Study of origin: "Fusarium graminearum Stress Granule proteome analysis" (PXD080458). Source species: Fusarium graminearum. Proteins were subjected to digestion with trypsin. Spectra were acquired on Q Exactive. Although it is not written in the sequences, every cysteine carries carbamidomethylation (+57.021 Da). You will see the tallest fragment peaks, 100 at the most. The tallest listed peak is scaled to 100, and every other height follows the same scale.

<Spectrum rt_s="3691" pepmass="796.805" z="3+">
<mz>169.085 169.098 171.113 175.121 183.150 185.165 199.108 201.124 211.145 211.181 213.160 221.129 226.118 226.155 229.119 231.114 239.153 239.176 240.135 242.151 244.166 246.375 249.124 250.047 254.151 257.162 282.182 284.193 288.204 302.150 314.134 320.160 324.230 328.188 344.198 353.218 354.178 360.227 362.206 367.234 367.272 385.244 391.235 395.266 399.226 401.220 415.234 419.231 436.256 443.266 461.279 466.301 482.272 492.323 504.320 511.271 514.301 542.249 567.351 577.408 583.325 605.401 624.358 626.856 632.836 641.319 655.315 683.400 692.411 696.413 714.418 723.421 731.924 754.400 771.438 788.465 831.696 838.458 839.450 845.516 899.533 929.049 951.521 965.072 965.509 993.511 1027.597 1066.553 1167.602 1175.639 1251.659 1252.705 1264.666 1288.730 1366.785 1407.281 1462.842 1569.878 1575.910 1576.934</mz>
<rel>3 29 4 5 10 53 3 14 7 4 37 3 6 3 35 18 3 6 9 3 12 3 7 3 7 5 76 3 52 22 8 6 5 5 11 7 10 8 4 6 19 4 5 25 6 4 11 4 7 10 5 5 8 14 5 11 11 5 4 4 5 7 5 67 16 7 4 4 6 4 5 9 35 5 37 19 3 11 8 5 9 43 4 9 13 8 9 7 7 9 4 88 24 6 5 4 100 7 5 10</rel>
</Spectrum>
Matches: {"VIFTAPALLPIPQQKPSLADLR": "almost certain, 99%"}
Molecular formula: C112H186N28O29 | Calculated monoisotopic mass: 2387.3941 Da | Observed mass: 2387.393 Da | Residues the ladder does not order: V1-I2, P6-L8, P12-Q13, P16-D20
Annotated peaks: {"175.121": "y1 +R", "288.204": "y2 +L", "771.438": "y7", "899.533": "y8 +K", "1027.597": "y9 +Q", "514.301": "y9++", "1252.705": "y11 +PQ", "626.856": "y11++", "683.400": "y12++ +I", "1462.842": "y13 +P", "731.924": "y13++", "1575.910": "y14 +L", "788.465": "y14++", "929.049": "y17++ +PAL", "213.160": "b2 +VI", "360.227": "b3 +F", "461.279": "b4 +T", "443.266": "b4-H2O", "185.165": "a2", "169.098": "internal AP", "183.150": "internal LP-CO", "201.124": "internal SL", "211.145": "internal LP", "221.129": "internal FT-CO", "226.118": "internal PQ", "226.155": "internal KP", "229.119": "internal DL", "231.114": "internal FT-H2O", "240.135": "internal APA", "249.124": "internal FT", "257.162": "internal QK", "282.182": "internal PAL", "302.150": "internal FTA-H2O", "320.160": "internal FTA", "324.230": "internal LLP", "344.198": "internal IFT-H2O", "353.218": "internal APAL", "354.178": "internal PQQ", "362.206": "internal IFT", "395.266": "internal PALL", "436.256": "internal PIPQ", "482.272": "internal PQQK", "492.323": "internal PALLP", "605.401": "internal PALLPI", "692.411": "internal PIPQQK"}